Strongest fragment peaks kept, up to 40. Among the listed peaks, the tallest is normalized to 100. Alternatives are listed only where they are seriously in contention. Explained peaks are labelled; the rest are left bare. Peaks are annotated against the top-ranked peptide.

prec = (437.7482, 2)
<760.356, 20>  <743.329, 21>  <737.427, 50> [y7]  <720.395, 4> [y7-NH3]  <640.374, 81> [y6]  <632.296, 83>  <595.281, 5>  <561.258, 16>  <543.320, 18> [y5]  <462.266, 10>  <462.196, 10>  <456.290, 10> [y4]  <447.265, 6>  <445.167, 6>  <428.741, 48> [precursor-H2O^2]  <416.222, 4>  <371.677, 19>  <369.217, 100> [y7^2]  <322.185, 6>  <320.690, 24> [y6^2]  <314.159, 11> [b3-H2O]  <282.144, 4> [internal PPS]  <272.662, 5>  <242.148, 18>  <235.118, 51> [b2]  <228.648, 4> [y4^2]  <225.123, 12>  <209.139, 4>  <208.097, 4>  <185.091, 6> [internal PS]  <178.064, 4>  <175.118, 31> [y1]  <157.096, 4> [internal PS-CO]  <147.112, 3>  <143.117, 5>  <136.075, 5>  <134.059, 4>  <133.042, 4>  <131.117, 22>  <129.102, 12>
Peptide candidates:
1. HPPSPIAR (very strong)
Monoisotopic mass: 873.4821 Da | Explained intensity: 59% | Cleavages seen: 5 of 7 | From protein: Zinc finger protein lin-13 (lin-13, Q11107) | Residues: 317-324

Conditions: Sample origin: Caenorhabditis elegans. Sample details: material: embryos; treatment: heat stress (26 °C); extract: GFP-Trap immunoprecipitation. Proteins were proteolysed with trypsin. Spectra were acquired by HCD fragmentation; the instrument was Orbitrap Exploris 480.